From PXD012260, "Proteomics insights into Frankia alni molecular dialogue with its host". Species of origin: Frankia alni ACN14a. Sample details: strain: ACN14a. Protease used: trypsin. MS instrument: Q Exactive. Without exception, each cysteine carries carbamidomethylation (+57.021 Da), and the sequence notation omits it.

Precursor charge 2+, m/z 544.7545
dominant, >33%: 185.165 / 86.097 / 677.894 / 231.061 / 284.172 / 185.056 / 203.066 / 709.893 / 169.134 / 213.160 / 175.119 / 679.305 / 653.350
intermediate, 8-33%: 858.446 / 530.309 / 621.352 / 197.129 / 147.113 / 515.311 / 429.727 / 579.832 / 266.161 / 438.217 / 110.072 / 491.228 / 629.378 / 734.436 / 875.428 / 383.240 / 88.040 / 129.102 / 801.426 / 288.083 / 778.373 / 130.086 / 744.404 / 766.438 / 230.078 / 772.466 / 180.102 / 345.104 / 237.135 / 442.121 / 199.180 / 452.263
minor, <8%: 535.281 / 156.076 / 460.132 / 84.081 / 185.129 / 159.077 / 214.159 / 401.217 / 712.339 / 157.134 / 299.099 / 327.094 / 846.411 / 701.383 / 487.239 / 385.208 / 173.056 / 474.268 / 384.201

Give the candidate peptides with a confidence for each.
DDGGDVFVHK [99%]

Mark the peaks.
231.061 -> b2; 284.172 -> y2; 203.066 -> a2; 858.446 -> y8; 530.309 -> y4; 147.113 -> y1; 429.727 -> y8(2+); 266.161 -> y2-18; 110.072 -> immonium H; 629.378 -> y5; 383.240 -> y3; 88.040 -> a1; 129.102 -> y1-18; 801.426 -> y7; 288.083 -> b3; 130.086 -> y1-17; 744.404 -> y6; 230.078 -> internal DGG; 345.104 -> b4; 442.121 -> b5-18; 460.132 -> b5; 84.081 -> immonium K-17; 401.217 -> y7(2+); 327.094 -> b4-18; 487.239 -> y9(2+); 384.201 -> internal FVH

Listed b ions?
b2, b3, b4 and b5.